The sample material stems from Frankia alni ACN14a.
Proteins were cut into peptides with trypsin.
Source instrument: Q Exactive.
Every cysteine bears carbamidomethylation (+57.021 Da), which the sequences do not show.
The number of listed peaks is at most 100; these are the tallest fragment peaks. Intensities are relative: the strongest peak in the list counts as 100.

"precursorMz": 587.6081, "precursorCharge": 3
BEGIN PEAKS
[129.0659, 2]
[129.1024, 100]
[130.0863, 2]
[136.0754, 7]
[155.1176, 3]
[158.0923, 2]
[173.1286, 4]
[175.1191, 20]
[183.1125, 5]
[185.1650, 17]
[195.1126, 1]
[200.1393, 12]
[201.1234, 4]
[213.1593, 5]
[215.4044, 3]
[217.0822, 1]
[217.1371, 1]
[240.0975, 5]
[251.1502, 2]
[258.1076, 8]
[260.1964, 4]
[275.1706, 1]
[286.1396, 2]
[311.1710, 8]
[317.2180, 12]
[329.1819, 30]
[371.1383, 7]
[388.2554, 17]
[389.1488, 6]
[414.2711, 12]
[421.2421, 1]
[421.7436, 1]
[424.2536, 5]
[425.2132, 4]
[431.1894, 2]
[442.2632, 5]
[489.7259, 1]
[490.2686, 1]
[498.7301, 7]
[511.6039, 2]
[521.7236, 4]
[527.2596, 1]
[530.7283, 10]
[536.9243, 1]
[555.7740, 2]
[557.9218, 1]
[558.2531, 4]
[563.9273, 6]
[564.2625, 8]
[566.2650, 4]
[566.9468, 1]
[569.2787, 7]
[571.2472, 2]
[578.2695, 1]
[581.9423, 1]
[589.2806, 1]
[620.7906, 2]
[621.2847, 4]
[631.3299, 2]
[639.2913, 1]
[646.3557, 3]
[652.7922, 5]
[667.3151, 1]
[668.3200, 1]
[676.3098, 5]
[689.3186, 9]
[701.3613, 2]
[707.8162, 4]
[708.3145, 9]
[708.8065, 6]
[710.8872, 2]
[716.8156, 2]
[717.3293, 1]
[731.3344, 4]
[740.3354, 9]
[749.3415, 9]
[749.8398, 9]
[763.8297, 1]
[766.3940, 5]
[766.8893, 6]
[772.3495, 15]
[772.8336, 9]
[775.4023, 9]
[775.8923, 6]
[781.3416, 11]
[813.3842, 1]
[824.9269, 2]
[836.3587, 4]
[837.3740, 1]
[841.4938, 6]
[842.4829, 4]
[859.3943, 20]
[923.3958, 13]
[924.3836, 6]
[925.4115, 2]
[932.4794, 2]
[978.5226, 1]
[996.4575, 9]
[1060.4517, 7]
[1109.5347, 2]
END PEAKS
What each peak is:
175.12: y1
425.21: y3
689.32: y5
836.36: y6
923.40: y7
1060.45: y8
530.73: y8^2
652.79: y10^2
716.82: y11^2
781.34: y12^2
563.93: y13^3
200.14: b2
329.18: b3
701.36: b6
158.09: y1-17
859.39: y7-64
996.46: y8-64
498.73: y8-64^2
521.72: y8-18^2
1109.53: y9-64
620.79: y10-64^2
707.82: y11-18^2
708.31: y11-17^2
749.34: y12-64^2
772.83: y12-17^2
183.11: b2-17
311.17: b3-18
571.25: b5-17
578.27: b10-18^2
371.14: int(EQM-18)
389.15: int(EQM)
136.08: imm Y
564.26: y13^3+i
749.84: y12-64^2+i
Peptide call: AKEQMLHSM(+15.99)TYSYR
Conf.: very strong
Modified residues: oxidation on M9
Theoretical neutral mass: 1759.8022 Da
Matched intensity: 42%
Cleavages seen: 10 of 13
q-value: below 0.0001
Protein: Large ribosomal subunit protein bL20 (rplT, Q0RFA0)
Protein positions: 35-48
Neutral mass: 1759.802 Da
Residues whose order the peaks leave open: M5-L6, T10-Y11, S12-Y13